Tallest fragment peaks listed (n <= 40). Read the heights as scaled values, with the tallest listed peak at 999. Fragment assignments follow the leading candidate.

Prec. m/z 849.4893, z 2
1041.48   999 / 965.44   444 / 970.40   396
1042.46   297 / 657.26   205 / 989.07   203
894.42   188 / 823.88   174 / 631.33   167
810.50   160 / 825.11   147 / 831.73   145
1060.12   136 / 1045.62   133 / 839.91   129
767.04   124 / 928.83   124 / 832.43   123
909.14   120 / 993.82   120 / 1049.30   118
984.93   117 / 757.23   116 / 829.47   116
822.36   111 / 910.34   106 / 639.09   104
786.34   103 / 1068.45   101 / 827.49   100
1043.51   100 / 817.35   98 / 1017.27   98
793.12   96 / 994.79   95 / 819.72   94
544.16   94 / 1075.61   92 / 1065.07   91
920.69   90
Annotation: y7 (631.33), y11 (1041.48), b5 (544.16), b6 (657.26), y11 iso1 (1042.46)
Best hit: AITQ(deam)ELPSLLGSIGLGK
Match probability: 25%
Could also be: none
Precursor neutral mass: 1696.964 Da

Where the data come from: Peptides were produced with trypsin as the protease. Which fragmentation method? CID. The fragment scans are low resolution (about ±0.5 m/z).